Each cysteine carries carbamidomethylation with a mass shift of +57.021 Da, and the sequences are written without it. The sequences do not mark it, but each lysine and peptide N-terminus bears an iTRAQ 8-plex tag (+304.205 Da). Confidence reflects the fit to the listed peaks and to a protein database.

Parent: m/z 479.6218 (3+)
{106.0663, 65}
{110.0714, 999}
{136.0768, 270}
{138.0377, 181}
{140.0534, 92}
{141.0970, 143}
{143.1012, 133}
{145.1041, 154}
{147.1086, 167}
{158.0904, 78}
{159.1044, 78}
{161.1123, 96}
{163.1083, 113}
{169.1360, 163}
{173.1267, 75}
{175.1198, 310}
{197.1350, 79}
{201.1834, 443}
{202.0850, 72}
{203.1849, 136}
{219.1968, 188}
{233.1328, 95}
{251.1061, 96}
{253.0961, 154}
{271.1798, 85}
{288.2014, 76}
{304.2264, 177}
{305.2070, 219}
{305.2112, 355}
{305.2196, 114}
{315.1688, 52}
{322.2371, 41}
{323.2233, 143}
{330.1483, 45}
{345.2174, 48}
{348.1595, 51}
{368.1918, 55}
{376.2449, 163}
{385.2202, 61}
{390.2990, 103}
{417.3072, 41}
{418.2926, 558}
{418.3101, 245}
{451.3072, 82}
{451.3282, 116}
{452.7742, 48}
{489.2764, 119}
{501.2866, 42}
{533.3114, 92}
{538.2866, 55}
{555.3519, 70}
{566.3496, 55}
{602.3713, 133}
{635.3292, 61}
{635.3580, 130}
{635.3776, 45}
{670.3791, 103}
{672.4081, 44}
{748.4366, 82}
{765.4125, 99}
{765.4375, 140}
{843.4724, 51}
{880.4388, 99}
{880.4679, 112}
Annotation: 418.29: b1 | 305.21: whole tag | 175.12: y1 | 136.08: imm. Y | 635.36: y5 | 390.30: a1 | 271.18: y2-NH3 | 748.44: y6 | 158.09: y1-NH3 | 288.20: y2 | 385.22: internal DRL | 348.16: internal PYS | 345.22: b3 2+ | 452.77: y7 2+ | 330.15: internal PYS-H2O | 672.41: b3-NH3 | 501.29: y8-H2O 2+
Proposed peptide: IDRLPYSIR, 99%
PTMs: only the fixed ones
Chemical formula: C58[13C]7H109N18[15N]O17
Theoretical neutral mass: 1435.8454 Da
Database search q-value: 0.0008
Neutral mass: 1435.844 Da

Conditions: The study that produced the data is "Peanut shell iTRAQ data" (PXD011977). The sample comes from Arachis hypogaea. Experimental condition: run type: fraction series; material: shell; extract: high-pH reversed-phase peptide fraction; itraq channels: mixed treatment conditions. Peptides were generated by digestion with trypsin. MS used: TripleTOF 5600.